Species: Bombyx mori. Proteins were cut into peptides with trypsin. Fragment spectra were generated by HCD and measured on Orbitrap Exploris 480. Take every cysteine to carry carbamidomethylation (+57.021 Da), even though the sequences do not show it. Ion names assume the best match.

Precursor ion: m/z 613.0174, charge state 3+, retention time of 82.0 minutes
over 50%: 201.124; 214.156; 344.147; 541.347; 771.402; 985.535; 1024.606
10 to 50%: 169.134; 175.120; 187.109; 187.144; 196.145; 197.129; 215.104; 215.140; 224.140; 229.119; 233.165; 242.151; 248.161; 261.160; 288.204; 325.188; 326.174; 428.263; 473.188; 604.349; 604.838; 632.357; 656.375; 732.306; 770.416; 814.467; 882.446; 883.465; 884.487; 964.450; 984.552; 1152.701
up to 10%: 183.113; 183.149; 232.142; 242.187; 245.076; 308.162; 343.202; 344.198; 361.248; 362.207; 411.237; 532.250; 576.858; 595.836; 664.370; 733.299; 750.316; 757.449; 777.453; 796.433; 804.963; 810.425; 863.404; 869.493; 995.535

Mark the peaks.
248.161 is y2 | 361.248 is y3 | 757.449 is y7 | 814.467 is y8 | 1024.606 is y10 | 1152.701 is y11 | 576.858 is y11 2+ | 804.963 is y15 2+ | 869.493 is y16 2+ | 229.119 is b2 | 344.147 is b3 | 201.124 is a2 | 473.188 is internal EDVE

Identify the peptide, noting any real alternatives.
VEDVEIKPIGPAEVITK
Confidence: almost certain, 99%
Other possibilities: none found

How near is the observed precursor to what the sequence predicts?
Compared with the calculated m/z (613.0154), the error amounts to +3.2 ppm.

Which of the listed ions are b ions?
b2 and b3.